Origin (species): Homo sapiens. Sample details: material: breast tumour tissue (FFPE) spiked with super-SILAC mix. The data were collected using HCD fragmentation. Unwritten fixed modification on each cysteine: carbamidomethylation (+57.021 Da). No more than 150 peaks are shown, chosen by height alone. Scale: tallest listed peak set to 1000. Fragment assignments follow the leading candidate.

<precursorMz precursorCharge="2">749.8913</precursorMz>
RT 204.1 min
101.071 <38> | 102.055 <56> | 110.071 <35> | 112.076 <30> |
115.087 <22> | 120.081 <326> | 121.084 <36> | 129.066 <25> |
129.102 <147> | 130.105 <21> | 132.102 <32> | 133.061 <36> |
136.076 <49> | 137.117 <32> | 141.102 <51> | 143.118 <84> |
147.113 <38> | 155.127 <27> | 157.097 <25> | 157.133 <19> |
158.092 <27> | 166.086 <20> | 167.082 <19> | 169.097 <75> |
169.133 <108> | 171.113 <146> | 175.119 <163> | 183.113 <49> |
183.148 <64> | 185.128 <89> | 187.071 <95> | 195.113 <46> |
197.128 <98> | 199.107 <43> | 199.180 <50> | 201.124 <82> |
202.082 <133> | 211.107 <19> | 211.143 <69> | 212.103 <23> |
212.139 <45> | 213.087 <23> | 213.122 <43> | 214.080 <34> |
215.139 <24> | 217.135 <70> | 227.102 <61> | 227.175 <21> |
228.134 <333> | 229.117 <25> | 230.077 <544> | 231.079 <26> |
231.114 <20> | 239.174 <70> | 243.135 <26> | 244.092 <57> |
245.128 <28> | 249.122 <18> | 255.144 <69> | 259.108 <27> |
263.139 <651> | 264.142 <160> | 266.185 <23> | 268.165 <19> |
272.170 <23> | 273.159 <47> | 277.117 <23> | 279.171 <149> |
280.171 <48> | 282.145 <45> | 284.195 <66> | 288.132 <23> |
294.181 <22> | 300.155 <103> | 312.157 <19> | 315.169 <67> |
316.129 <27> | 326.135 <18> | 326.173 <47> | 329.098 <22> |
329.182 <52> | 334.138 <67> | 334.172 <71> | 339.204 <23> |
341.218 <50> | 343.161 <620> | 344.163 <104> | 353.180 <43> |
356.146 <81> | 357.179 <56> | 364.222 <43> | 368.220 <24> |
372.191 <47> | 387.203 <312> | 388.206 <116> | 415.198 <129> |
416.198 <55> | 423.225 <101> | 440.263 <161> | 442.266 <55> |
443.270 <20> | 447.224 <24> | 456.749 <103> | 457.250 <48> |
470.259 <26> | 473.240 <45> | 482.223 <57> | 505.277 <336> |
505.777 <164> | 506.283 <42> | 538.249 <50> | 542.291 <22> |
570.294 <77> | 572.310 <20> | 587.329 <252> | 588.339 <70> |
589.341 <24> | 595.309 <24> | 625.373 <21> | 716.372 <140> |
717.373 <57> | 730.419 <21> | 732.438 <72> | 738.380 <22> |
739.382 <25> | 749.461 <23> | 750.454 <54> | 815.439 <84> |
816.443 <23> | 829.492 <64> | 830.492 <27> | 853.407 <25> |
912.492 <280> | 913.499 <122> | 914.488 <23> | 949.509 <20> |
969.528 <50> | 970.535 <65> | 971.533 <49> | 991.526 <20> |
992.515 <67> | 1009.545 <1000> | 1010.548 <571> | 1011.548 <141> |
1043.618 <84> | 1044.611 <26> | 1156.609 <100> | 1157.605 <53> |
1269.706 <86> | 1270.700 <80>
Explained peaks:
175.12 y1
272.17 y2
440.26 y4
587.33 y5
716.37 y6
815.44 y7
912.49 y8
456.75 y8++
1009.55 y9
505.28 y9++
1156.61 y10
1269.71 y11
230.08 b2
343.16 b3
158.09 y1-NH3
255.14 y2-NH3
991.53 y9-H2O
992.52 y9-NH3
326.14 b3-NH3
202.08 a2
315.17 a3
141.10 internal PA-CO
157.13 internal AL-CO
169.10 internal PA
169.13 internal PV-CO
185.13 internal AL
195.11 internal PP
197.13 internal PV
201.12 internal VE-CO
211.11 internal VE-H2O
217.14 internal FP-CO
229.12 internal VE
245.13 internal FP
249.12 internal EF-CO
259.11 internal EF-H2O
277.12 internal EF
294.18 internal PPV
326.17 internal PVE
423.23 internal PPVE
473.24 internal PVEF
570.29 internal PPVEF
102.06 Imm-E
120.08 Imm-F
121.08 Imm-F isotope
231.08 b2 isotope
344.16 b3 isotope
457.25 y8++ isotope
505.78 y9++ isotope
506.28 y9++ 2nd isotope
717.37 y6 isotope
816.44 y7 isotope
913.50 y8 isotope
1010.55 y9 isotope
1011.55 y9 2nd isotope
1157.61 y10 isotope
1270.70 y11 isotope
What it could be: {"(+43.01)-N(+0.98)ALFPPVEFPAPR": "very strong, 99%"}
Mods: carbamylation on the N-terminus and deamidation on N1
Monoisotopic mass: 1497.7616 Da
Precursor error: +4.3 ppm
Bonds covered: 10 of 12
From protein: Fatty acid synthase (FASN, P49327)
Organism: Homo sapiens